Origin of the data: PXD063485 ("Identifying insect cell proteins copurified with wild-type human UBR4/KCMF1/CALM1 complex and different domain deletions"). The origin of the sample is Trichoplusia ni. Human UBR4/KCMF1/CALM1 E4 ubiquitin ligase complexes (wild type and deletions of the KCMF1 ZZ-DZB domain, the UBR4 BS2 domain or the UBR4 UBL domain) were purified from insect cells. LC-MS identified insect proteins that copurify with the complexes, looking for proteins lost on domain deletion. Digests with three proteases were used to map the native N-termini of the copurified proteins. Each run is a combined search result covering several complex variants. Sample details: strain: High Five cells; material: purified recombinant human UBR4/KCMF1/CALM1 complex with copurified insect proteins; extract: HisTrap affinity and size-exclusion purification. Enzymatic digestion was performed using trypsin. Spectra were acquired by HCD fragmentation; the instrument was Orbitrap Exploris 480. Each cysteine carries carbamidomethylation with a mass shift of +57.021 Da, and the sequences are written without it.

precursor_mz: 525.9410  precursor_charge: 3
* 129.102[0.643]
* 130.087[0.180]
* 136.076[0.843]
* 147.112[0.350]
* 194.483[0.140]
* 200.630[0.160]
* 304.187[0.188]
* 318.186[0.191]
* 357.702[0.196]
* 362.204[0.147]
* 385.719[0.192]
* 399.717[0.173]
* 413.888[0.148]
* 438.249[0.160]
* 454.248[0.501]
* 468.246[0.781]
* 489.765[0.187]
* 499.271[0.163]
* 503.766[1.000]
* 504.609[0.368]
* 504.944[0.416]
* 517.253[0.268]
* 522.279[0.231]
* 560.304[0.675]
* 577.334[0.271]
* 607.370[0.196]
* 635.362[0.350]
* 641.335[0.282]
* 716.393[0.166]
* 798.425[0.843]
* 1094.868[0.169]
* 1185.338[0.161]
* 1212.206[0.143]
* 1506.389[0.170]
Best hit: IDRHLYHALYM(+15.99)K
Probability: 99%
Monoisotopic mass: 1574.8028 Da
Precursor mass error: -1.0 ppm
Intensity explained: 71%
Protein match: Ribosomal protein L19 (LOC113496638, A0A7E5VTX2)
Species: Trichoplusia ni
Observed mass: 1574.801 Da
Fragment matches:
* 129.102 = y1-H2O
* 130.087 = y1-NH3
* 136.076 = imm. Y
* 147.112 = y1
* 318.186 = b5++
* 399.717 = b6++
* 468.246 = b7++
* 503.766 = b8++
* 504.609 = precursor-CH4SO+++
* 504.944 = precursor-CH4SO+++ M+1
* 522.279 = b4
* 560.304 = b9++
* 577.334 = y5-CH4SO
* 607.370 = a5
* 635.362 = b5
* 641.335 = y5
* 798.425 = b6